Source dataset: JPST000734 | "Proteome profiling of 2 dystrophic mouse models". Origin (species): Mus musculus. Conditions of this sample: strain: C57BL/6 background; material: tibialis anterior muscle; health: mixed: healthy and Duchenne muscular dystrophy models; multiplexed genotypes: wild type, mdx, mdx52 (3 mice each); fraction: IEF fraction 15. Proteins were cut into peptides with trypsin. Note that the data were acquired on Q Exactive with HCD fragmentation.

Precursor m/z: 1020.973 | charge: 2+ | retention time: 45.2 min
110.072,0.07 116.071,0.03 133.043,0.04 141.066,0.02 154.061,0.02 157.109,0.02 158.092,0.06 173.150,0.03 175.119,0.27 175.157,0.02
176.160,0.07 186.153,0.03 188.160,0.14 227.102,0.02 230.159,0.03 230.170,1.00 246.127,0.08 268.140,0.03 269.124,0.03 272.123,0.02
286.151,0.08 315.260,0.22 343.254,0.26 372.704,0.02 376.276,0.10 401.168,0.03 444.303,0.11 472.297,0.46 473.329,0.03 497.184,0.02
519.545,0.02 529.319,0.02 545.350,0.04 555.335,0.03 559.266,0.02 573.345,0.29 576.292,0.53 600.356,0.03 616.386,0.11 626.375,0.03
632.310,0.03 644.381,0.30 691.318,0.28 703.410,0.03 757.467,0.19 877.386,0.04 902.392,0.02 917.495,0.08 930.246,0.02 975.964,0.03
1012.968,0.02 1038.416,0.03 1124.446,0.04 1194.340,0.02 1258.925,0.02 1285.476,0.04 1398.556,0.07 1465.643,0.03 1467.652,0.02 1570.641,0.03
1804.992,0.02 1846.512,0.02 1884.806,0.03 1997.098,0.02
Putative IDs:
1. [TMT6plex]-LETALC[Carbamidomethyl]SC[Carbamidomethyl]ADDC[Carbamidomethyl]LQR 99%
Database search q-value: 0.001
Protein: Ectonucleotide pyrophosphatase/phosphodiesterase family member 3 (Enpp3, Q6DYE8)
Protein's organism: Mus musculus
Order taken from the database: S7-C8, A9-D10, C12-Q14
Ion assignments: 133.043 (C(cam) immonium), 157.109 (y(1)-H2O), 158.092 (y(1)-NH3), 175.119 (y(1)), 230.170 (intact tag), 286.151 (y(2)-NH3), 315.260 (a(1)), 343.254 (b(1)), 444.303 (a(2)), 472.297 (b(2)), 545.350 (a(3)), 555.335 (b(3)-H2O), 559.266 (y(4)-NH3), 573.345 (b(3)), 576.292 (y(4)), 616.386 (a(4)), 626.375 (b(4)-H2O), 644.381 (b(4)), 691.318 (y(5)), 757.467 (b(5)), 877.386 (y(7)), 917.495 (b(6)), 1124.446 (y(9)), 1465.643 (b(11))